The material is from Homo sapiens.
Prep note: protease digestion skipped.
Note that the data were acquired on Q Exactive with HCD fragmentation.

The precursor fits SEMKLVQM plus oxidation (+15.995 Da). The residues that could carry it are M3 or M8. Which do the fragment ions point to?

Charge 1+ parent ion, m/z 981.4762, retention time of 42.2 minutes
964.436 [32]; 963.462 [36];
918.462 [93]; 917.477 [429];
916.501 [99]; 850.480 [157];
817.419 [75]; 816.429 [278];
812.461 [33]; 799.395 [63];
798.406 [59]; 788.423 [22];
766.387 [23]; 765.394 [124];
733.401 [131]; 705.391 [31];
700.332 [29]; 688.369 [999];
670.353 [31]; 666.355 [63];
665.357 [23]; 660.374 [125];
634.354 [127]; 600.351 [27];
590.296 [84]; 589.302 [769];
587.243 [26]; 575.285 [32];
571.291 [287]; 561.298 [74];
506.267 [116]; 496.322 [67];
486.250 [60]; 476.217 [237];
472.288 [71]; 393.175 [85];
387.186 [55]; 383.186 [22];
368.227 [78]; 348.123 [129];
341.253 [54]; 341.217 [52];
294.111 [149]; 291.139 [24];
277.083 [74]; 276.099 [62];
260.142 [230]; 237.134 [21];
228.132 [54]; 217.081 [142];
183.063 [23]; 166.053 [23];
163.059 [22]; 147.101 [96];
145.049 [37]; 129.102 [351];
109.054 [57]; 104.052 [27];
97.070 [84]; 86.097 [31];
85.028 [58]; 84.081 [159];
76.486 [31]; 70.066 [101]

Ion evidence (b(5) at 589.302, b(6) at 688.369 and b(7) at 816.429) fits M8, not M3. Modification site M8, peptide SEMKLVQM(+15.99).

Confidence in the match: confident
Fragment assignments: 688.369 (b(6)); 589.302 (b(5)); 917.477 (prec-CH4SO); 571.291 (b(5)-H2O); 816.429 (b(7)); 476.217 (b(4)); 260.142 (int. MK); 84.081 (imm. K-NH3); 294.111 (y(2)); 217.081 (b(2)); 348.123 (b(3)); 634.354 (y(5)); 660.374 (a(6)); 765.394 (y(6)); 506.267 (y(4)); 393.175 (y(3)); 799.395 (b(7)-NH3); 276.099 (y(2)-H2O); 798.406 (b(7)-H2O); 341.253 (int. KLV); 228.132 (int. VQ); 341.217 (int. LVQ); 963.462 (prec-H2O); 964.436 (prec-NH3); 86.097 (imm. L/I); 670.353 (b(6)-H2O); 104.052 (imm. M); 166.053 (y(1))